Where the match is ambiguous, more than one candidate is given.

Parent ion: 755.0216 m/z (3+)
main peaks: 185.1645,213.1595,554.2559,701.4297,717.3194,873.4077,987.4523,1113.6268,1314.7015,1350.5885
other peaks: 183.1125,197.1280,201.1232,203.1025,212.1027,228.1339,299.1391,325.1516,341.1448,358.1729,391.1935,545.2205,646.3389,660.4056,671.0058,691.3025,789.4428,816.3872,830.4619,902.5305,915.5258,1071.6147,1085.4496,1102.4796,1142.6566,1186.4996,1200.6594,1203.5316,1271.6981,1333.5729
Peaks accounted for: internal-LS-H2O = 183.1125, a2 = 185.1645, internal-LS = 201.1232, b2 = 213.1595, y3 = 391.1935, y4 = 554.2559, y5 = 717.3194, y6 = 816.3872, y7 = 873.4077, y8 = 987.4523, y9-NH3 = 1085.4496, y9 = 1102.4796, y10-NH3 = 1186.4996, y10 = 1203.5316, y11-NH3 = 1333.5729, y11 = 1350.5885
Best hit: LVLSDNDGVFTDNGVYYSER
Confidence: very high, 99%
Modified residues: none; Calculated mass: 2262.0441 Da; Mass error: -0.5 ppm; Intensity explained: 54%; Backbone bonds with an ion: 10 of 19; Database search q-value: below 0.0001; From protein: 3-deoxy-D-manno-octulosonate 8-phosphate phosphatase KdsC (CT0824, Q8KE66); Residues: 18-37; Species: Chlorobaculum tepidum; Observed mass: 2262.043 Da
Another precursor seems to contribute: TEQYENLIEAGVVDPTKVTR/3 at m/z 754.73, with y6 = 701.4297, y8 = 915.5258, y10 = 1071.6147, y11 = 1142.6566, y12 = 1271.6981

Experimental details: The sample under study is from Chlorobaculum tepidum TLS. Recorded for this sample: material: whole cell lysate; time: 40 hours post incubation. Proteins were subjected to digestion with trypsin. Ions fragmented via HCD.